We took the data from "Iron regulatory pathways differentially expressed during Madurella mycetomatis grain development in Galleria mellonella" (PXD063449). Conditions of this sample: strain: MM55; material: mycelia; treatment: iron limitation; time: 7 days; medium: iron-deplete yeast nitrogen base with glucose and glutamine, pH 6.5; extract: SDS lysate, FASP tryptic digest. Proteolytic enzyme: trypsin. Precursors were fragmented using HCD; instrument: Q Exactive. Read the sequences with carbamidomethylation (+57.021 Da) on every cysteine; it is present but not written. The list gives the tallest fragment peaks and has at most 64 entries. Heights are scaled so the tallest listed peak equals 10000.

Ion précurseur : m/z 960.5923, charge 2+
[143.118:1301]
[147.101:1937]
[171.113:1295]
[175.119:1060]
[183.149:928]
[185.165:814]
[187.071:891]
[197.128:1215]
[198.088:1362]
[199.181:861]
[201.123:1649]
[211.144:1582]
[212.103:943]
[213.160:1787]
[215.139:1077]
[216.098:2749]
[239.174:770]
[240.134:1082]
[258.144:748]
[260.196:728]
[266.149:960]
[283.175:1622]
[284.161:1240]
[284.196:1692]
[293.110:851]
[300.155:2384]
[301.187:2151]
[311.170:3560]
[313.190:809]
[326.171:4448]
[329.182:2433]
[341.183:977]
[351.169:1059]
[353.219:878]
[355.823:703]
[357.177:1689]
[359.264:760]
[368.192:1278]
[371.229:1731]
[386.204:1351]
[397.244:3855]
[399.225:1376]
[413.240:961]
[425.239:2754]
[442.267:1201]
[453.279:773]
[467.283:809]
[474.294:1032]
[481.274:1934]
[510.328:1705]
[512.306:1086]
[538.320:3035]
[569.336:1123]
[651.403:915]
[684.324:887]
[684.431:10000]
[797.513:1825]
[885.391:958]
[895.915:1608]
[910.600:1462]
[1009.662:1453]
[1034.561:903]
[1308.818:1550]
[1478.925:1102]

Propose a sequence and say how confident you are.
  AGSLIGIGEIVLLPLDVLK (prob. 0.99)

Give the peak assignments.
b3-H2O 198.088
b3 216.098
int(GSL-H2O) 240.134
int(GSL) 258.144
y2 260.196
int(LIG) 284.196
int(IGE) 300.155
a4 301.187
b4-H2O 311.170
int(PLD) 326.171
b4 329.182
int(GIGE) 357.177
y3 359.264
int(GSLI) 371.229
int(GEIV) 399.225
int(IGEI) 413.240
int(PLDV) 425.239
b5 442.267
y4 474.294
b6-H2O 481.274
int(PLDVL) 538.320
y6 684.431
y7 797.513
y8 910.600
y9 1009.662
y12 1308.818
y14 1478.925

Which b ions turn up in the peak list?
b3, b4 and b5.

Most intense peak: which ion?
m/z 684.431: y6, the last 6 residues (PLDVLK), charge 1+.